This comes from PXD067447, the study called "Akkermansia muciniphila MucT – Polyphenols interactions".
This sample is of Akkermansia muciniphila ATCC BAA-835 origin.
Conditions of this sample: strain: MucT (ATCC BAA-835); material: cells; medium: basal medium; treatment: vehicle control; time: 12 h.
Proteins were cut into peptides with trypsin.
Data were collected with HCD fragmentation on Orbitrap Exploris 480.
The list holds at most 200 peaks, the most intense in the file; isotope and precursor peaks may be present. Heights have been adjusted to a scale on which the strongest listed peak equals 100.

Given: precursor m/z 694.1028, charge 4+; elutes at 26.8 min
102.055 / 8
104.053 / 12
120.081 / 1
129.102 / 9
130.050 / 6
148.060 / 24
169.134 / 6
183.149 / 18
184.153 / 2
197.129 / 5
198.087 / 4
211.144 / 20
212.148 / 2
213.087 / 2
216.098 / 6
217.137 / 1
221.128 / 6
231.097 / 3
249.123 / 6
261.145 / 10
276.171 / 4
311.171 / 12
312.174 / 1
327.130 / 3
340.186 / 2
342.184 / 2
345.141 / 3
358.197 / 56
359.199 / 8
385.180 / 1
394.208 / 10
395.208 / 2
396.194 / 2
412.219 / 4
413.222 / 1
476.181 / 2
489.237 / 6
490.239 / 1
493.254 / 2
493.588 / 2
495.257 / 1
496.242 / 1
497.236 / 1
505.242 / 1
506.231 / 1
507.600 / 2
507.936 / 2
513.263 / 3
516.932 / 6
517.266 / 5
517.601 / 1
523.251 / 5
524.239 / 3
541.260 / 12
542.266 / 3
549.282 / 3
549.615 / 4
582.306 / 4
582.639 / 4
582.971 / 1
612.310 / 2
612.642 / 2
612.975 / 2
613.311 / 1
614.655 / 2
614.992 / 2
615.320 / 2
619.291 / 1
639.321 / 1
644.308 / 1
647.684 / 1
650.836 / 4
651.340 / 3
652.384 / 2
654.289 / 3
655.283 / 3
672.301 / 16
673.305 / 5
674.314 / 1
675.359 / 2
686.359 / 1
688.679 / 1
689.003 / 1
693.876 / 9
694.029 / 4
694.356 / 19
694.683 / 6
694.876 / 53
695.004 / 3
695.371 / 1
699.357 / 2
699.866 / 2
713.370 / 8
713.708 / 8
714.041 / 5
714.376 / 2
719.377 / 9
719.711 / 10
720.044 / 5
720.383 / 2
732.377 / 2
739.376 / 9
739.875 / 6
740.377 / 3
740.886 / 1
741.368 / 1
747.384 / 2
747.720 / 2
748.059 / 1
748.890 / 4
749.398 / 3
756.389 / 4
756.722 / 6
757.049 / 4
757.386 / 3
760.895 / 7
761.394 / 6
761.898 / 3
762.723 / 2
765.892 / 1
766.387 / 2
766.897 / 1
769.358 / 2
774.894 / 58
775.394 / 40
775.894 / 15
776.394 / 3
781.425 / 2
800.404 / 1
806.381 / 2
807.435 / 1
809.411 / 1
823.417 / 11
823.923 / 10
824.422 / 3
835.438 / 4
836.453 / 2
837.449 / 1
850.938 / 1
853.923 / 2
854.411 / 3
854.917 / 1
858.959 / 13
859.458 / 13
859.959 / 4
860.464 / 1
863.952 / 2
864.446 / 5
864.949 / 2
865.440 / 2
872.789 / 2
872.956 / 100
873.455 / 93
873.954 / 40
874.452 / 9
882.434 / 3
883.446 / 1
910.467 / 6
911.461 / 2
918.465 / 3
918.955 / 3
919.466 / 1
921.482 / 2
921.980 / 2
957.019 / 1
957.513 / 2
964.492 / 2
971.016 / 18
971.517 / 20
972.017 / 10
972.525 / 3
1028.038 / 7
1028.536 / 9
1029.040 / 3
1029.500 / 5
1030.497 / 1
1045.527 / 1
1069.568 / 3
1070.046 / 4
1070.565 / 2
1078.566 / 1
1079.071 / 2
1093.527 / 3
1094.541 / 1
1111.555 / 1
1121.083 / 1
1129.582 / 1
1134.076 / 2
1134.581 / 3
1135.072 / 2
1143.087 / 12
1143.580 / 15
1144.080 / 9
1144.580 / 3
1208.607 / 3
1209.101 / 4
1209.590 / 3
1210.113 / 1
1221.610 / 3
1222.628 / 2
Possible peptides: {"TFFKKEEPREANAPVPVNTEMPLE": 0.99}
Mods: none | Chemical formula: C124H193N31O39S | Calculated monoisotopic mass: 2772.3793 Da | Matched intensity: 72% | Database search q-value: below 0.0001 | Neutral mass: 2772.382 Da | Residues whose order the peaks leave open: T1-F2, P8-N12
Marked peaks:
imm. E	102.055
imm. M	104.053
imm. F	120.081
y1-H2O	130.050
y1	148.060
internal PV-CO	169.134
internal PL-CO	183.149
internal PL-CO iso1	184.153
internal PV	197.129
internal NT-H2O	198.087
internal PL	211.144
internal PL iso1	212.148
internal TE-H2O	213.087
internal NT	216.098
a2	221.128
internal TE	231.097
b2	249.123
y2	261.145
internal FK	276.171
internal PVN	311.171
internal PVN iso1	312.174
internal NTE-H2O	327.130
y3-H2O	340.186
internal MPL	342.184
internal NTE	345.141
y3	358.197
y3 iso1	359.199
b3	396.194
internal PVNT	412.219
internal PVNT iso1	413.222
internal NTEM	476.181
y4	489.237
y4 iso1	490.239
b12+++	493.254
b12+++ iso1	493.588
b8-H2O++	495.257
b13+++	516.932
b13+++ iso1	517.266
b13+++ iso2	517.601
internal PVNTE	541.260
internal PVNTE iso1	542.266
b14+++	549.282
b14+++ iso1	549.615
b16+++	614.655
b16+++ iso1	614.992
b16+++ iso2	615.320
internal PREANA	639.321
b17+++	647.684
b5	652.384
internal PVNTEM	672.301
internal PVNTEM iso1	673.305
internal PVNTEM iso2	674.314
b19+++	719.377
b19+++ iso1	719.711
b19+++ iso2	720.044
b19+++ iso3	720.383
b12++	739.376
b12++ iso1	739.875
b12++ iso2	740.377
b13-H2O++	765.892
b13-NH3++	766.387
b13++	774.894
b13++ iso1	775.394
b13++ iso2	775.894
b13++ iso3	776.394
b6	781.425
b14++	823.417
b14++ iso1	823.923
b14++ iso2	824.422
b15-H2O++	863.952
b15-NH3++	864.446
b15-NH3++ iso1	864.949
b15++	872.956
b15++ iso1	873.455
b15++ iso2	873.954
b15++ iso3	874.452
b7	910.467
b16++	921.482
b16++ iso1	921.980
b17++	971.016
b17++ iso1	971.517
b17++ iso2	972.017
b17++ iso3	972.525
b18++	1028.038
b18++ iso1	1028.536
b18++ iso2	1029.040
y9	1029.500
y9 iso1	1030.497
b19-NH3++	1070.046
b19++	1078.566
b19++ iso1	1079.071
b20-H2O++	1134.076
b20-H2O++ iso1	1134.581
b20++	1143.087
b20++ iso1	1143.580
b20++ iso2	1144.080
b20++ iso3	1144.580
b21++	1208.607
b21++ iso1	1209.101